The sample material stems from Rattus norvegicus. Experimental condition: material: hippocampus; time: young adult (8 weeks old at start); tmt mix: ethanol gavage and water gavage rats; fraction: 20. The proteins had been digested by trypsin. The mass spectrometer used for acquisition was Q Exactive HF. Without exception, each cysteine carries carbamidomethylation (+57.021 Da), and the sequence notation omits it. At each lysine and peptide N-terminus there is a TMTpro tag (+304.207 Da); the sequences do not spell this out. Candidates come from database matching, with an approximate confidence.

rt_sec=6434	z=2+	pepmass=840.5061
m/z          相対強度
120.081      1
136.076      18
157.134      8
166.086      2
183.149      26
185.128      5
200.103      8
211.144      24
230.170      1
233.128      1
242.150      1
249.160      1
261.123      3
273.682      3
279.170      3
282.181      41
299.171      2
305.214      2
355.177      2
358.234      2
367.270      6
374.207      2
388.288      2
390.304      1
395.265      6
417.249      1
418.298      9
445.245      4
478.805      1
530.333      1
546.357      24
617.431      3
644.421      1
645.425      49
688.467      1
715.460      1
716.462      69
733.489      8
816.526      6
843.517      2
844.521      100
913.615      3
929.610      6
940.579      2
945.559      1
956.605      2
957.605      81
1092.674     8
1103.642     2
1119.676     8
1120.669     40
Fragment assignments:
120.081  imm(F)
136.076  imm(Y)
157.134  int(IA-CO)
166.086  y1
183.149  int(PI-CO)
185.128  int(IA)
200.103  int(AQ)
211.144  int(PI)
233.128  int(YP-CO)
242.150  int(QL)
261.123  int(YP)
279.170  y2
282.181  int(PIA)
299.171  int(QVA)
305.214  tag ion
374.207  int(LYP)
390.304  a1
395.265  int(PIAI)
418.298  b1
445.245  int(YPIA)
546.357  b2
617.431  a3
645.425  b3
688.467  a4
716.462  b4
816.526  a5
844.521  b5
929.610  a6
940.579  b6-NH3
957.605  b6
1092.674  a7
1103.642  b7-NH3
1120.669  b7
Peptide: LQVAQLYPIAIF, 0.99
Mods: only the fixed ones
Monoisotopic mass: 1678.9983 Da
Error: -0.4 ppm
Explained intensity: 92%
Bond coverage: 9 of 11
Protein: Disks large homolog 2 (Dlg2, Q63622)
Taxon: Rattus norvegicus
Precursor neutral mass: 1678.998 Da
Cleavage: one end was not made by the enzyme
Residues the ladder does not order: P8-A10